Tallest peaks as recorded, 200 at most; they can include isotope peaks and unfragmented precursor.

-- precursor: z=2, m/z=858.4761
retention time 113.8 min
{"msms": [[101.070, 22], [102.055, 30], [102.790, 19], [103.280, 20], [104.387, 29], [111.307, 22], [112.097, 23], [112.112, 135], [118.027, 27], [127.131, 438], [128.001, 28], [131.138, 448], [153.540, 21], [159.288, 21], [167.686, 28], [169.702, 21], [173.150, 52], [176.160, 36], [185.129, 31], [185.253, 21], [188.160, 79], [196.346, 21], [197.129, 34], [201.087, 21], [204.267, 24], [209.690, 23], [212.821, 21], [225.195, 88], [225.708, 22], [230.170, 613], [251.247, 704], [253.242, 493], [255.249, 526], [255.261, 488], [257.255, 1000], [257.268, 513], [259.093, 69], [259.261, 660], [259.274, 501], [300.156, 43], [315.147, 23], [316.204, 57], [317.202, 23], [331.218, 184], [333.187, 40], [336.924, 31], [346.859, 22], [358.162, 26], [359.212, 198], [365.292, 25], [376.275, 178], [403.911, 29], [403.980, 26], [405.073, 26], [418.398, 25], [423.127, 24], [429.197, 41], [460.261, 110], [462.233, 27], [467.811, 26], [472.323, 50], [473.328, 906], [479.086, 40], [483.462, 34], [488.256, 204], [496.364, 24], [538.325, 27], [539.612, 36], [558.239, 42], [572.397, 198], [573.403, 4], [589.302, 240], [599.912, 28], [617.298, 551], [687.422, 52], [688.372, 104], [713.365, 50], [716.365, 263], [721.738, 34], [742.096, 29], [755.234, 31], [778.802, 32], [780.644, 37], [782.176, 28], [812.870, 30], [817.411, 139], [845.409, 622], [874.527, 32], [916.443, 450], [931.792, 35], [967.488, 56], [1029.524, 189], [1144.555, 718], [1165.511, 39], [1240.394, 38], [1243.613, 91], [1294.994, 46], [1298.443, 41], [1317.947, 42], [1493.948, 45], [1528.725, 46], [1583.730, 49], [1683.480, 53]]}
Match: [TMT6plex]-EEEVEAIDVPK[TMT6plex] 0.99
Intensity explained: 49%
Bond coverage: 10 of 10
Source protein: Ion transport domain-containing protein (MGAL_10B009015, A0A8B6GIP7)
Location: 93-103
Order not shown by the fragments: none
Fragment ions: 102.055 [imm E], 127.131 [reporter], 131.138 [reporter], 230.170 [whole tag], 300.156 [int. VEA], 331.218 [a(1)], 358.162 [int. EEV], 359.212 [b(1)], 376.275 [y(1)], 429.197 [int. EVEA], 460.261 [a(2)], 473.328 [y(2)], 488.256 [b(2)], 572.397 [y(3)], 573.403 [y(3) isotope], 589.302 [a(3)], 617.298 [b(3)], 687.422 [y(4)], 688.372 [a(4)], 716.365 [b(4)], 817.411 [a(5)], 845.409 [b(5)], 916.443 [b(6)], 1029.524 [b(7)], 1144.555 [b(8)], 1243.613 [b(9)]

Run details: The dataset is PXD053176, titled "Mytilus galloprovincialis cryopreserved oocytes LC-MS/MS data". Material from Mytilus galloprovincialis was analysed. The sample: material: oocytes; multiplexed conditions: seawater control, DMSO 1.5 M, ethylene glycol 1.5 M, each cryoprotectant with flash freezing or monitored slow freezing; fraction: 1. Proteins were subjected to digestion with trypsin. Instrument for these spectra: LTQ Orbitrap Elite.